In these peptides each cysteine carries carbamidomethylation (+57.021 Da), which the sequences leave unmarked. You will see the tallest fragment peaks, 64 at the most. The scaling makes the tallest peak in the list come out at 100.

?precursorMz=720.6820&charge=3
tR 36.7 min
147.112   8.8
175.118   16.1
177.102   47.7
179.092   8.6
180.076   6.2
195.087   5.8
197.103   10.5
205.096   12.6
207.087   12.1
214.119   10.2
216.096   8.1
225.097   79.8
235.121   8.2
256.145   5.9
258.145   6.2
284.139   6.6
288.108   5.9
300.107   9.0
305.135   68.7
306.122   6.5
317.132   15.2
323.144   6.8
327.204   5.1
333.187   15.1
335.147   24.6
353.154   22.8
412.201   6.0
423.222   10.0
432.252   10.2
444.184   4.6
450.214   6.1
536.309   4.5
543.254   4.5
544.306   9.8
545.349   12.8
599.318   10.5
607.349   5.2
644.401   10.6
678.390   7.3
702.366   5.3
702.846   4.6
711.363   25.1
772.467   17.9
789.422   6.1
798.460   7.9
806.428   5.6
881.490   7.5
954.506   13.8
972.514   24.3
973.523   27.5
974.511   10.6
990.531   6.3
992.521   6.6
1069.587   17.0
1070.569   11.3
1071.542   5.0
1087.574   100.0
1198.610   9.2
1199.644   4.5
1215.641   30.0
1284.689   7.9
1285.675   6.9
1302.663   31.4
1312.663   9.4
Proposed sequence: GFECKPHSQPWQAALFEK
How sure: 90%
Mods: only the fixed ones | Calculated mass: 2159.0258 Da | Precursor error: -0.8 ppm | Explained intensity: 15% | Cleavages seen: 8 of 17 | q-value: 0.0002 | Source protein: Kallikrein-11 (KLK11, Q9UBX7) | Location: 57-74 | Taxon: Homo sapiens | Observed mass: 2159.024 Da
What each peak is:
- y1, 147.112
- a2, 177.102
- b2, 205.096
- y2-H2O, 258.145
- y3, 423.222
- y4, 536.309
- y5, 607.349
- y6, 678.390
- y7-NH3, 789.422
- y7, 806.428
- y8-H2O, 974.511
- y8, 992.521
- y9-H2O, 1071.542
- y10-H2O, 1199.644

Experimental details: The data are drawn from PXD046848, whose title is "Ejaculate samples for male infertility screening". Taxon: Homo sapiens. The study compares the proteome of whole ejaculate with the proteomes of seminal plasma and spermatozoa separated from the same ejaculate. The aim is to judge whether ejaculate can serve as a simple specimen for protein markers of male fertility. Semen came from three healthy normozoospermic fertile donors; each fraction was measured by label-free shotgun proteomics with technical replicate injections. Recorded for this sample: material: whole ejaculate; clinical group: healthy normozoospermic fertile. The peptides result from digestion with trypsin. Acquired on Q Exactive HF.